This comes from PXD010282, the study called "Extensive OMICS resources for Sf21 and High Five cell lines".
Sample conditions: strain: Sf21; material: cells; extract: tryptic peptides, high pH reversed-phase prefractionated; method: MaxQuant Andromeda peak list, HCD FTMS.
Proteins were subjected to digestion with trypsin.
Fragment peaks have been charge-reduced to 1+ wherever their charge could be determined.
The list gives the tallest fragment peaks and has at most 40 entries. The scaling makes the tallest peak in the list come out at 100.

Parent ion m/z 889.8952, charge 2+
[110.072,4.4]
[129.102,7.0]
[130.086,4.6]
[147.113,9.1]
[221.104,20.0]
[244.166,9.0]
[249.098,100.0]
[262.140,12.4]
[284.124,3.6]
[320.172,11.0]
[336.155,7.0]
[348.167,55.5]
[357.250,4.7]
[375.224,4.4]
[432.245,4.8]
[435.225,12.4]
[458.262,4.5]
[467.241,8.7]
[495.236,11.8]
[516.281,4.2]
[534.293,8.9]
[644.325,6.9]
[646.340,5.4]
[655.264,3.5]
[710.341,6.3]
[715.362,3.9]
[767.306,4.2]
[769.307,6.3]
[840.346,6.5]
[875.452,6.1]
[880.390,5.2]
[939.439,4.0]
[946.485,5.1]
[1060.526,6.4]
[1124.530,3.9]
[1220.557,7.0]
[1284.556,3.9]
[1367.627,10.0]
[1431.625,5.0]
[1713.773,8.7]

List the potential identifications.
{"(-17.03)-QHVFC(+57.02)NSTQSTMLDK": "almost certain, 99%"}

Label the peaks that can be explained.
249.098 b2
348.167 b3
221.104 a2
262.140 y2
495.236 b4
320.172 a3
147.113 y1
467.241 a4
129.102 y1-H2O
769.307 b6
1431.625 y12
130.086 y1-NH3
110.072 immonium H
375.224 y3
1284.556 y11
1124.530 y10
655.264 b5